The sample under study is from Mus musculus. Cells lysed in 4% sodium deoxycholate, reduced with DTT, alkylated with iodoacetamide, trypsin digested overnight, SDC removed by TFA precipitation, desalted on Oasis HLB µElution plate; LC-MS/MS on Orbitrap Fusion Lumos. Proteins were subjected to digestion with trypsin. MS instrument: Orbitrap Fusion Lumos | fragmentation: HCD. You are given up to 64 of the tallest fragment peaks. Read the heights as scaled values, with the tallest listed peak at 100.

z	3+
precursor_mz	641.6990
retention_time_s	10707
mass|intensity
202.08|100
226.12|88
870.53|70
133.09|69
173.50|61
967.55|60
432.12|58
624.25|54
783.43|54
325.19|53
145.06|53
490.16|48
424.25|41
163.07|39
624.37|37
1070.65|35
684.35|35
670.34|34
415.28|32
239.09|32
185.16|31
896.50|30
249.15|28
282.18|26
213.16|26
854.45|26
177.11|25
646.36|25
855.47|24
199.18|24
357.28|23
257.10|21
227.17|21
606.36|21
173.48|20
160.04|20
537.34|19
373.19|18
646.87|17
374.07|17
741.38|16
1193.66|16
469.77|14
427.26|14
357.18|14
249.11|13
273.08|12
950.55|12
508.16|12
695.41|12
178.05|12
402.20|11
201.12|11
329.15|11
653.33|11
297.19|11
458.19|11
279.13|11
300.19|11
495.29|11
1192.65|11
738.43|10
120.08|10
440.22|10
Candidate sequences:
- LLAEQEVLAPQVVLSLGGS - very likely
Modifications: none | Molecular formula: C86H147N21O28 | Theoretical neutral mass: 1922.0724 Da | Error: +1.4 ppm | Backbone bonds with an ion: 8 of 18 | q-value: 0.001 | Taxon: Mus musculus | Neutral mass: 1922.075 Da | Cleavage: one end was not made by the enzyme
Interpreted peaks:
163.07,y(2)
227.17,b(2)
427.26,b(4)
684.35,b(6)
783.43,b(7)
896.50,b(8)
967.55,b(9)
1192.65,b(11)
145.06,y(2)-H2O
202.08,y(3)-H2O
402.20,y(5)-H2O
199.18,a(2)
282.18,int. LAP
300.19,int. VLS
325.19,int. PQV
329.15,int. AEQ
357.18,int. QEV
424.25,int. PQVV
458.19,int. AEQE
537.34,int. PQVVL
624.37,int. PQVVLS
1193.66,b(11) isotope